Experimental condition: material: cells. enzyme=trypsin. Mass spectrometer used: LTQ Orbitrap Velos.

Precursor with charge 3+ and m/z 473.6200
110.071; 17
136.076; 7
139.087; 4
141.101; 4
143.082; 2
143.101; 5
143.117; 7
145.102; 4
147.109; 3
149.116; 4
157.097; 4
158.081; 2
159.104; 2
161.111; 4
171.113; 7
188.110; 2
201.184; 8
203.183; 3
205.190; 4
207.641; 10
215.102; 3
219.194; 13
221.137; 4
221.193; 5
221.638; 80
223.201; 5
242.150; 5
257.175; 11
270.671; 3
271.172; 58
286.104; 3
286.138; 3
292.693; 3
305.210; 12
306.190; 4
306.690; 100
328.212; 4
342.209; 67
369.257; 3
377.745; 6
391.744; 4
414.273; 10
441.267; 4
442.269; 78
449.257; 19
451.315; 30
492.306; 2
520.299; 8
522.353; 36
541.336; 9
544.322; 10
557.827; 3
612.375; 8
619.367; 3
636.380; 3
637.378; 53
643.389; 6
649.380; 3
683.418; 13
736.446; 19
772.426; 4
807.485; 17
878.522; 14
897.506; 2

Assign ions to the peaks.
451.32 is y1 +K[iTRAQ8plex], 522.35 is y2 +A, 637.38 is y3 +D, 736.45 is y4 +V, 807.49 is y5 +A, 878.52 is y6 +A, 442.27 is b1 +[iTRAQ8plex]-H, 221.64 is b1²⁺, 541.34 is b2 +V, 271.17 is b2²⁺, 612.38 is b3 +A, 306.69 is b3²⁺, 683.42 is b4 +A, 342.21 is b4²⁺, 391.74 is b5²⁺ +V, 897.51 is b6 +D, 449.26 is b6²⁺, 619.37 is y3-H2O, 414.27 is a1, 143.08 is internal AA, 143.12 is internal VA-CO, 171.11 is internal VA, 215.10 is internal VD, 242.15 is internal VAA, 286.14 is internal AVD, 110.07 is imm H, 305.21 is tag ion

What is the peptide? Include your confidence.
  [iTRAQ8plex]-HVAAVDAK[iTRAQ8plex] | 0.99

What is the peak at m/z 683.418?
m/z 683.418 is labelled b4, which refers to the first 4 residues (HVAA), charge 1+.

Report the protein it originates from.
Glyceraldehyde-3-phosphate dehydrogenase (GapC1, Q9M7R4), residues 369 to 376.

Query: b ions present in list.
b1, b2, b3, b4, b5 and b6.